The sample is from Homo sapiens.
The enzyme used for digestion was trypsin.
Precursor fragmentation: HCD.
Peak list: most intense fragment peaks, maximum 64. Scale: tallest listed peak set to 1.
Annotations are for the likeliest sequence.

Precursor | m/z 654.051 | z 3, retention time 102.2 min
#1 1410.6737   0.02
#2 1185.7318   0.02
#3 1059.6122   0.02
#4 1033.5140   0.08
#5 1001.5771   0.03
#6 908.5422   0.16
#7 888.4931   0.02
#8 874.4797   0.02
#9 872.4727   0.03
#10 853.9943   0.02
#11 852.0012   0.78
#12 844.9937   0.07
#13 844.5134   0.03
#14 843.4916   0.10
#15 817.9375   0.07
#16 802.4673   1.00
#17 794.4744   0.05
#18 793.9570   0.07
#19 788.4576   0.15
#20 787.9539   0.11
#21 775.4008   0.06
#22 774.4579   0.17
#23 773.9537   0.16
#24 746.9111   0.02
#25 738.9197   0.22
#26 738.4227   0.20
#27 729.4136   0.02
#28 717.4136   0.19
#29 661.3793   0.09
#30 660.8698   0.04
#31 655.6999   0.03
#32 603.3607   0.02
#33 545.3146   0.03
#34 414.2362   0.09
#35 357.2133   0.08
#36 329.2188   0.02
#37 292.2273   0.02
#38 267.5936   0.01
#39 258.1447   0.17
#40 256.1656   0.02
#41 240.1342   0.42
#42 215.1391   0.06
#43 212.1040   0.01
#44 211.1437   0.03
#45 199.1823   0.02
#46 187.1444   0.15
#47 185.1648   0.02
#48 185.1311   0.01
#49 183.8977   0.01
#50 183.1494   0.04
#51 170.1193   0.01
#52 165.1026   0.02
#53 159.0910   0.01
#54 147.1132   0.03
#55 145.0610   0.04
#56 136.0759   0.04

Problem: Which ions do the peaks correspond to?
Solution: 147.1132 = y1 +K | 545.3146 = y4 +NQR | 775.4008 = y6 +TE | 888.4931 = y7 +L | 1001.5771 = y8 +L | 660.8698 = y10^2 +YR | 717.4136 = y11^2 +L | 773.9537 = y12^2 +L | 802.4673 = y13^2 +G | 852.0012 = y14^2 +V | 908.5422 = y15^2 +I | 145.0610 = b1 +[Carbamyl]-T | 258.1447 = b2 +I | 357.2133 = b3 +V | 414.2362 = b4 +G | 1185.7318 = b10 | 793.9570 = y13-17^2 | 843.4916 = y14-17^2 | 240.1342 = b2-18 | 329.2188 = a3 | 187.1444 = int LT-28 | 215.1391 = int LT | 136.0759 = immonium Y | 774.4579 = y12^2+i

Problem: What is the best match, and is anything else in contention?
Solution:
1) [Carbamyl]-TIVGLLYRLLTENQRK (confidence 99%)

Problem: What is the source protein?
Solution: Probable helicase senataxin (SETX, Q7Z333), residues 1972 to 1987.

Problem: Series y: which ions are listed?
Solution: y1, y4, y6, y7, y8, y10, y11, y12, y13, y14 and y15.

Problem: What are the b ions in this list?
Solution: b1, b2, b3, b4 and b10.

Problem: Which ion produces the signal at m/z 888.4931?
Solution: Peak at m/z 888.4931, assigned y7: the last 7 residues (LTENQRK), charge 1+.